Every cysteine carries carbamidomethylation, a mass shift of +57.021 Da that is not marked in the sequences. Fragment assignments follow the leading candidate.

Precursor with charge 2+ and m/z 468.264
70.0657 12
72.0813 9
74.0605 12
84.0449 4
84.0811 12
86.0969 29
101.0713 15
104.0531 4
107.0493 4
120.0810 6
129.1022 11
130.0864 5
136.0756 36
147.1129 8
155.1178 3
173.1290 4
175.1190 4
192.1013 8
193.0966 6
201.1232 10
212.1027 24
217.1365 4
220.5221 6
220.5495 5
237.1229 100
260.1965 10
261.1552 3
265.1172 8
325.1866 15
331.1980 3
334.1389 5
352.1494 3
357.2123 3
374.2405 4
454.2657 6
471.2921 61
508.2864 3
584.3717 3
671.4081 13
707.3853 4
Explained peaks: 70.0657 is imm. P, 74.0605 is a1, 84.0811 is imm. K-NH3, 86.0969 is imm. L/I, 129.1022 is y1-H2O, 130.0864 is y1-NH3, 136.0756 is imm. Y, 147.1129 is y1, 173.1290 is int SI-CO, 201.1232 is int SI, 212.1027 is int PN, 237.1229 is a2, 260.1965 is y2, 265.1172 is b2, 325.1866 is int IPN, 334.1389 is b3-H2O, 352.1494 is b3, 357.2123 is y3-NH3, 374.2405 is y3, 454.2657 is y4-NH3, 471.2921 is y4, 584.3717 is y5, 671.4081 is y6
Likeliest peptide: TYSIPNLK (confident, 99%)
Chemical formula: C43H70N10O13
Monoisotopic mass: 934.5124 Da
Explained intensity: 82%
Bonds covered: 6 of 7
Protein match: Rhoptry-associated protein 2 (PF3D7_0501600, Q8I484)
Neutral mass: 934.513 Da
Residues whose order the peaks leave open: T1-Y2

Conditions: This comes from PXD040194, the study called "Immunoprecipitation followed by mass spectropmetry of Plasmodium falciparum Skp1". The sample comes from Plasmodium falciparum 3D7. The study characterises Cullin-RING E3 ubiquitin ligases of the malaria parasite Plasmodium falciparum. Cleavage enzyme: trypsin. Instrument = Q Exactive HF; fragmentation = HCD.